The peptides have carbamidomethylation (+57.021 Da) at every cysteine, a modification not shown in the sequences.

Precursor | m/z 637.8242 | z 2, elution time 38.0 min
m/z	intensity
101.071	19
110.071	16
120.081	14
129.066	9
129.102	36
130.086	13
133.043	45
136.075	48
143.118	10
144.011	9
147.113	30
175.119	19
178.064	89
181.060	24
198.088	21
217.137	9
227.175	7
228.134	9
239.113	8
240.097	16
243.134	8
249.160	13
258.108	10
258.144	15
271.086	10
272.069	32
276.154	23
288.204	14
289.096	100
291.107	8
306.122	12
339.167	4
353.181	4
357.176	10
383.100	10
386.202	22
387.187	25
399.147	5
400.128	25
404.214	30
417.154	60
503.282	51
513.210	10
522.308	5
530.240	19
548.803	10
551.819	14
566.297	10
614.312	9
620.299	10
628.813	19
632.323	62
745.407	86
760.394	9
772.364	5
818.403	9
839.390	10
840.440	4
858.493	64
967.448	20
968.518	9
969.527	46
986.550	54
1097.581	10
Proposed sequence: CQQLLEVQEK (confidence 99%)
Modifications: only the fixed ones | Precursor mass error: +0.2 ppm | Explained intensity: 70% | Bond coverage: 8 of 9 | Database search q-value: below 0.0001 | Neutral mass: 1273.634 Da
Assigned peaks: 147.113 = y1, 276.154 = y2, 404.214 = y3, 503.282 = y4, 632.323 = y5, 745.407 = y6, 858.493 = y7, 986.550 = y8, 289.096 = b2, 417.154 = b3, 530.240 = b4, 772.364 = b6, 129.102 = y1-H2O, 130.086 = y1-NH3, 258.144 = y2-H2O, 386.202 = y3-H2O, 387.187 = y3-NH3, 614.312 = y5-H2O, 969.527 = y8-NH3, 1097.581 = y9-NH3, 548.803 = y9-H2O^2+, 271.086 = b2-H2O, 272.069 = b2-NH3, 399.147 = b3-H2O, 400.128 = b3-NH3, 513.210 = b4-NH3, 133.043 = a1, 628.813 = parent-H2O^2+, 227.175 = LL internal, 228.134 = VQ internal, 240.097 = QE-H2O internal, 243.134 = LE internal, 258.108 = QE internal, 339.167 = EVQ-H2O internal, 357.176 = EVQ internal, 101.071 = imm. Q

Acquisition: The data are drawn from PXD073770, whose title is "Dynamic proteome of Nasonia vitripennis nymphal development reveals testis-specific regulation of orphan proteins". This sample is of Nasonia vitripennis origin. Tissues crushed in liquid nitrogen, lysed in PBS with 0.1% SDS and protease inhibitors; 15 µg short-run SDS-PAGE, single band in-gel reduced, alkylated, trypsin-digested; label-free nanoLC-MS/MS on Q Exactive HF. Protease used: trypsin. MS used: Q Exactive HF.